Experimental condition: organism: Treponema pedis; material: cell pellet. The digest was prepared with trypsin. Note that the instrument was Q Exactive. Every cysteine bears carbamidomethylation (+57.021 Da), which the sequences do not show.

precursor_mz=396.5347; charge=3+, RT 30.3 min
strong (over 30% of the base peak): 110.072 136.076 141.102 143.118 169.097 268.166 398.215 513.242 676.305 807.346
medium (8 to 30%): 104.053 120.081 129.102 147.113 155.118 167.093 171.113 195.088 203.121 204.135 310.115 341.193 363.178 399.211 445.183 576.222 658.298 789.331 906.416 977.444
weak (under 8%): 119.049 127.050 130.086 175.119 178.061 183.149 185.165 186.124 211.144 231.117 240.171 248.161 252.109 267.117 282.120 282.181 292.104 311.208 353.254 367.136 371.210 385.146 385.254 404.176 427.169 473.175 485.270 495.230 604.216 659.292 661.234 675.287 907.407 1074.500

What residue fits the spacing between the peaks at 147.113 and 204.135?
Gap: 57.022 | Match: glycine (G) | Residue mass: 57.021

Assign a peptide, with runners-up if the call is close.
IPAVMYDGHGK (confidence 0.99)

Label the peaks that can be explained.
  104.053 imm M
  110.072 imm H
  129.102 y1-H2O+
  130.086 y1-NH3+
  136.076 imm Y
  141.102 PA-CO internal
  143.118 AV-CO internal
  147.113 y1+
  167.093 GH-CO internal
  169.097 PA internal
  171.113 AV internal
  183.149 a2+
  186.124 y2-H2O+
  195.088 GH internal
  203.121 VM-CO internal
  204.135 y2+
  211.144 b2+
  231.117 VM internal
  252.109 GHG internal
  268.166 PAV internal
  282.181 b3+
  310.115 DGH internal
  341.193 y3+
  367.136 DGHG internal
  398.215 y4+
  404.176 y7++
  473.175 YDGH internal
  495.230 y5-H2O+
  513.242 y5+
  658.298 y6-H2O+
  676.305 y6+
  789.331 y7-H2O+
  807.346 y7+
  906.416 y8+
  977.444 y9+
  1074.500 y10+